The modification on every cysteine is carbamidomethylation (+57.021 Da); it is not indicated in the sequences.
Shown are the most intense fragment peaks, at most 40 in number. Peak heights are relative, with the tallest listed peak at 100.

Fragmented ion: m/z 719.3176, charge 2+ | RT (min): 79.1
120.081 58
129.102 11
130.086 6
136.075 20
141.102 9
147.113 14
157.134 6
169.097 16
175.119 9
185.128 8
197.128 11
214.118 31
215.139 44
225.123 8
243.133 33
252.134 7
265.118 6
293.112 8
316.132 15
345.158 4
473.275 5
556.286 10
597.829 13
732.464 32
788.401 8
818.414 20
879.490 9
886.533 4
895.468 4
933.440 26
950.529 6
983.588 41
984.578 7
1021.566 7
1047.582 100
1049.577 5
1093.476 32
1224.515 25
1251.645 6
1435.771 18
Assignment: VNMCDVYAYFR
Assignment confidence: almost certain, 99%
Other contenders: none in contention
Error: -0.7 ppm; Cleavages seen: 6 of 10; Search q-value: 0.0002; Taxon: Drosophila melanogaster; Precursor neutral mass: 1436.621 Da; Order taken from the database: V1-N2, V6-Y7, A8-F10
Peak assignments: {"y(1)": 175.12, "y(4)": 556.29, "y(6)": 818.41, "y(7)": 933.44, "y(8)": 1093.48, "y(9)": 1224.52, "b(2)": 214.12, "b(3)": 345.16, "imm(F)": 120.08, "imm(Y)": 136.08}

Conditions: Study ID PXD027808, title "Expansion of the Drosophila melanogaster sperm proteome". Taxonomy: Drosophila melanogaster. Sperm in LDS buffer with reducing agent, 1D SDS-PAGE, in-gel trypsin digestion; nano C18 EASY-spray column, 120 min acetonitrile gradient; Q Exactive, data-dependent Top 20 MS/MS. Sample details: strain: w1118; material: sperm from seminal vesicles; time: 7 days old; medium: cornmeal medium. Cleaved with trypsin. The instrument in this experiment was Q Exactive.